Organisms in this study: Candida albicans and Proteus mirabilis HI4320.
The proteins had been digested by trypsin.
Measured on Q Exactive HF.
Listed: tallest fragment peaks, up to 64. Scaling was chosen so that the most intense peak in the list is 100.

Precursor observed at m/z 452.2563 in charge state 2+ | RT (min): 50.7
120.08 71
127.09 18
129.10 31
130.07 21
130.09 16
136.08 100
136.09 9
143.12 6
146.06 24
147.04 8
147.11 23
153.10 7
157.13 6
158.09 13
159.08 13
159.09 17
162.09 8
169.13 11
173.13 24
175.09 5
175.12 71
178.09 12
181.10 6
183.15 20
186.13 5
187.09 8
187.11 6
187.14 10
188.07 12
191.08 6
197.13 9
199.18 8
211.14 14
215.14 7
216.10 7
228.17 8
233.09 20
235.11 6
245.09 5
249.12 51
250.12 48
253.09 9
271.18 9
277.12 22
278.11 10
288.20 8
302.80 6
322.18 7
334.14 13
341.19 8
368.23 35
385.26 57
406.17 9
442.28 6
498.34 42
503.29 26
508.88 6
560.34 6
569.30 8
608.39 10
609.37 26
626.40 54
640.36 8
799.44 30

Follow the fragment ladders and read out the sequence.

The precursor at m/z 452.2563 with charge 2+ has a neutral mass of 902.498 Da.

The y ions, taken from the C-terminus, build up from water plus a proton (19.018):
y1 175.12: +156.10 = R
y2 288.20: +113.08 = L/I
y3 385.26: +97.06 = P
y4 498.34: +113.08 = L/I
y5 626.40: +128.06 = Q
MH+ minus the last y ion: 277.11 = a gap that could be N + Y

b ions in order from the N-terminus, measured from a proton (1.007):
b2 278.11: +277.10 = a gap that could be N + Y
b3 406.17: +128.06 = Q

Together the steps give [gap 277.10]QLPLR, with each open stretch written as its mass. Mass does not tell L from I, so L stands for either.

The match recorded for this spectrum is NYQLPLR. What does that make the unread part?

- NY: calculated 277.106, observed 277.10
Peptide mass: 902.497 Da (calculated).

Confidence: 0.99
Peaks accounted for:
136.08,imm(Y)
158.09,y(1)-NH3
175.12,y(1)
183.15,int. LP-CO
211.14,int. LP
250.12,a(2)
271.18,y(2)-NH3
278.11,b(2)
288.20,y(2)
368.23,y(3)-NH3
385.26,y(3)
406.17,b(3)
498.34,y(4)
609.37,y(5)-NH3
626.40,y(5)